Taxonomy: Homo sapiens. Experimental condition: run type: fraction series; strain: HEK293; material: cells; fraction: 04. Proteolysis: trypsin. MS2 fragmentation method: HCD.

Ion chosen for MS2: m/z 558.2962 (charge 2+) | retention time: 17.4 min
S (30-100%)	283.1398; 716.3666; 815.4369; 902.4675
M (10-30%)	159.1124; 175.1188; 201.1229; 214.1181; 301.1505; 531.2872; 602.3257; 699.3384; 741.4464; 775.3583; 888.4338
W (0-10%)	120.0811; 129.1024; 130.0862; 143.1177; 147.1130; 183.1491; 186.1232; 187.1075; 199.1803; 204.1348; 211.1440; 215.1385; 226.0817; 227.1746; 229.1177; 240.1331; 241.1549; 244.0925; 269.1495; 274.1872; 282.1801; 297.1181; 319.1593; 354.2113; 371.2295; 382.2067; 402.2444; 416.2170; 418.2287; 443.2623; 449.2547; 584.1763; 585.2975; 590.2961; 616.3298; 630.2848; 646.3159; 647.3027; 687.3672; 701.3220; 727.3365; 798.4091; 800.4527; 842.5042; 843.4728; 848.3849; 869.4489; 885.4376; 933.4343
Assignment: [Carbamyl]-GISVNAEQVR
Confidence in the match: very high
PTMs: carbamylation on the N-terminus | Elemental formula: C45H78N16O17 | Precursor mass error: +4.3 ppm | Cleavages seen: 8 of 9 | From protein: HEAT repeat-containing protein 1 (HEATR1, Q9H583) | Protein positions: 1153-1162 | Neutral mass: 1114.578 Da | Stretches of unproven order: G1-I2
What each peak is: 159.1124 internal SV-CO | 175.1188 y1 | 186.1232 a2 | 187.1075 internal SV | 201.1229 internal IS | 214.1181 b2 | 274.1872 y2 | 283.1398 b3-H2O | 301.1505 b3 | 382.2067 b4-H2O | 402.2444 y3 | 531.2872 y4 | 585.2975 b6 | 602.3257 y5 | 699.3384 y6-NH3 | 716.3666 y6 | 798.4091 y7-NH3 | 815.4369 y7 | 885.4376 y8-NH3 | 902.4675 y8